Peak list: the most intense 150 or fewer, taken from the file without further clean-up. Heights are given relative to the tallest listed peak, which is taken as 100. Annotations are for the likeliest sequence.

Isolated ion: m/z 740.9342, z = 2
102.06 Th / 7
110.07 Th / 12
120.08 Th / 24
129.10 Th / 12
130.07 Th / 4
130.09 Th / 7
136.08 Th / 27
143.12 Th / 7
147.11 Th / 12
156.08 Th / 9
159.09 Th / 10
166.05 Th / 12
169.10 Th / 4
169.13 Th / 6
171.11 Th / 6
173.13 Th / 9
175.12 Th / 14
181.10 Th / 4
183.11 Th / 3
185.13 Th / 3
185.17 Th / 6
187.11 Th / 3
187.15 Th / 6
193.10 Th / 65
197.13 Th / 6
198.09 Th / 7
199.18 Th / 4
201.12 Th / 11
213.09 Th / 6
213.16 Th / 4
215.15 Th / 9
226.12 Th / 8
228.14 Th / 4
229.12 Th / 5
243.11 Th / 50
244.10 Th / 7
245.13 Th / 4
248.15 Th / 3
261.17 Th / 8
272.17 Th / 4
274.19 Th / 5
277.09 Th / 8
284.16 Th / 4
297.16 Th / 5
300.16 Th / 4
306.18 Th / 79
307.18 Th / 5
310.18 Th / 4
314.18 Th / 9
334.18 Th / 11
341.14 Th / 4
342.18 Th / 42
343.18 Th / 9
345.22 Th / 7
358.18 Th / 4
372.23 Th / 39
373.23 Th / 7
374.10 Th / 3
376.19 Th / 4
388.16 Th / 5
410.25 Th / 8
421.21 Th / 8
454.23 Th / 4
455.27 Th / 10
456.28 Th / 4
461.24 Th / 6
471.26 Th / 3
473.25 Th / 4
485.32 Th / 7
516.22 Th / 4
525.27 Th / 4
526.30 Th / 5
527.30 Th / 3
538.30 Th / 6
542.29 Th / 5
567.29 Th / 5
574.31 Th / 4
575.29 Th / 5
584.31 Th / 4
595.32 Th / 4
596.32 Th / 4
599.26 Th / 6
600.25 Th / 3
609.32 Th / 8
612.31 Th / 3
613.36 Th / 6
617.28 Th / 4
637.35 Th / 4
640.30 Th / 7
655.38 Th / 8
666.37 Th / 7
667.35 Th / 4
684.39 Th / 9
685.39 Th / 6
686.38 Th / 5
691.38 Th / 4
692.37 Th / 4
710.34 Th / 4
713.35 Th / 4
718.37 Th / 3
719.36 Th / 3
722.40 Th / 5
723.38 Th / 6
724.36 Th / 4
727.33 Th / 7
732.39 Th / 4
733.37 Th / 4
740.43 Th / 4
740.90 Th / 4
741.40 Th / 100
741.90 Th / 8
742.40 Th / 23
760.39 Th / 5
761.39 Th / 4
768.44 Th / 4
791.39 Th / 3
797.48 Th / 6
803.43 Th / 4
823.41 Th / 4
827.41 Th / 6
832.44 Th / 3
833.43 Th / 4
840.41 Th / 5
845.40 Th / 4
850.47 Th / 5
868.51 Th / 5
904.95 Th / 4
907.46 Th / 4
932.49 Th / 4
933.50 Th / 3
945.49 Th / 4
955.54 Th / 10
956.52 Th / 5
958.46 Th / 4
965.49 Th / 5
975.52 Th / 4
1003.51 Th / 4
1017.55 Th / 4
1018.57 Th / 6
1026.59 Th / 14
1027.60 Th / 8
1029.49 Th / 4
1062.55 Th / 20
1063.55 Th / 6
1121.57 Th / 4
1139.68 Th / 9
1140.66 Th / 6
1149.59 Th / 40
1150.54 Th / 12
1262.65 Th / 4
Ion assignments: 147.11 -> y1 +K, 372.23 -> y3 +PQ, 485.32 -> y4 +I, 613.36 -> y5 +Q, 684.39 -> y6 +A, 797.48 -> y7 +L, 868.51 -> y8 +A, 955.54 -> y9 +S, 1026.59 -> y10 +A, 1139.68 -> y11 +I, 243.11 -> b2 +[Carbamidomethyl]-AN, 342.18 -> b3 +V, 526.30 -> b5 +IA, 129.10 -> y1-18, 130.09 -> y1-17, 595.32 -> b6-18, 666.37 -> b7-18, 667.35 -> b7-17, 850.47 -> b9-18, 314.18 -> a3, 373.23 -> y3 M+1, 527.30 -> b5 M+1, 1027.60 -> y10 M+1
Candidate: [Carbamidomethyl]-ANVIASALAQIPQK [70%]; none of these [30%]

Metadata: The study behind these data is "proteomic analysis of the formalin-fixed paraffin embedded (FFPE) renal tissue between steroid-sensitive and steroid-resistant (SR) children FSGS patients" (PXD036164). The biological material was derived from Homo sapiens. Sample conditions: material: kidney biopsy, formalin-fixed paraffin-embedded; clinical group: focal segmental glomerulosclerosis (children). The protein sample was treated with trypsin for digestion. Instrument and fragmentation method: Q Exactive HF, HCD.